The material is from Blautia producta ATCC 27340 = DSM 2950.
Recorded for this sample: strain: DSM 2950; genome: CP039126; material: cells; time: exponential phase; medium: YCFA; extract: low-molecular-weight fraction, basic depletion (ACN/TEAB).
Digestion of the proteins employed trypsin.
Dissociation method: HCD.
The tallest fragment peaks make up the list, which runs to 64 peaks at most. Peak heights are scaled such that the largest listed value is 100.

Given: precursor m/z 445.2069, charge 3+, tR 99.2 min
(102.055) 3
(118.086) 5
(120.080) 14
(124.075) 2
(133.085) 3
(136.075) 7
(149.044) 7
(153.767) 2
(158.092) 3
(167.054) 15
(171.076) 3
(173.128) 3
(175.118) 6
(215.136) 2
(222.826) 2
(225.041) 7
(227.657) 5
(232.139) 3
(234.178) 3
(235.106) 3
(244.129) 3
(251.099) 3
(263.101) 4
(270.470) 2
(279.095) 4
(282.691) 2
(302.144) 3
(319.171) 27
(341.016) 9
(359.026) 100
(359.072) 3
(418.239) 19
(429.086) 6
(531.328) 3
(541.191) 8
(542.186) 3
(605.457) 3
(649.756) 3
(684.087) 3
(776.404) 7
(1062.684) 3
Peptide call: FDYDFDLVSGR
Estimated probability: 99%
Other candidates: none found
Mods: none | Theoretical neutral mass: 1332.5986 Da | Mass error: +0.2 ppm | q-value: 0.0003 | Protein match: HPr family phosphocarrier protein (GXM18_20570, A0ABX6JC16) | Residues: 24-34 | Organism: Blautia producta
Peak assignments:
120.080,imm(F)
136.075,imm(Y)
158.092,y1-NH3
175.118,y1
232.139,y2
235.106,a2
244.129,VSG internal
263.101,b2
302.144,y3-NH3
319.171,y3
418.239,y4
531.328,y5
541.191,b4